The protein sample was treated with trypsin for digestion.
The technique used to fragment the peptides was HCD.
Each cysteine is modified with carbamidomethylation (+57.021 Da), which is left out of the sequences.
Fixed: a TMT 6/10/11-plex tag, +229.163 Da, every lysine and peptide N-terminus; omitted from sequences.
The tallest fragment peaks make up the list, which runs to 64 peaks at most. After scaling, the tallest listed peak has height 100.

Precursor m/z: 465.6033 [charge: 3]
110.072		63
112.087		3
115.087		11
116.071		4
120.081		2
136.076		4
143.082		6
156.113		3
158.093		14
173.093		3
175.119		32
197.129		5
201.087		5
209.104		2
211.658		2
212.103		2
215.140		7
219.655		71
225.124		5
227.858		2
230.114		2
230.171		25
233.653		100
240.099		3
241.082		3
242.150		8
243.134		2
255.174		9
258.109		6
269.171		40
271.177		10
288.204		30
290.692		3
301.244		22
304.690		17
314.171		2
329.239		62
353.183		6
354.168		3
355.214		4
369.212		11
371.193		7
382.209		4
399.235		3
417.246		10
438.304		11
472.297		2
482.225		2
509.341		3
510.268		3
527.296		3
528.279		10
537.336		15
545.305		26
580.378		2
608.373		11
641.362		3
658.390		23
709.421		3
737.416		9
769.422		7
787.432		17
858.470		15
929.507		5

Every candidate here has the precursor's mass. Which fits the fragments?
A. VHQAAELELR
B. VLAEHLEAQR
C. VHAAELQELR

C, namely VHAAELQELR. Matched b and y ions: 6 for A, 2 for B and 16 for C.

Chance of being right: 99%
Peak annotations: 110.072 (H immonium) | 112.087 (R-17 immonium) | 115.087 (AA-28 internal) | 143.082 (AA internal) | 158.093 (y1-17) | 173.093 (AE-28 internal) | 175.119 (y1) | 201.087 (AE internal) | 209.104 (HA internal) | 215.140 (EL-28 internal) | 225.124 (EL-18 internal) | 230.114 (QE-28 internal) | 230.171 (cleaved tag) | 233.653 (b2(2+)) | 240.099 (QE-18 internal) | 242.150 (LQ internal) | 243.134 (EL internal) | 258.109 (QE internal) | 269.171 (b3(2+)) | 271.177 (y2-17) | 288.204 (y2) | 301.244 (a1) | 304.690 (b4(2+)) | 314.171 (AEL internal) | 329.239 (b1) | 353.183 (ELQ-18 internal) | 369.212 (b5(2+)) | 371.193 (ELQ internal) | 399.235 (y3-18) | 417.246 (y3) | 438.304 (a2) | 509.341 (a3) | 527.296 (y4-18) | 528.279 (y4-17) | 537.336 (b3) | 545.305 (y4) | 580.378 (a4) | 608.373 (b4) | 641.362 (y5-17) | 658.390 (y5) | 709.421 (a5) | 737.416 (b5) | 769.422 (y6-18) | 787.432 (y6) | 858.470 (y7) | 929.507 (y8)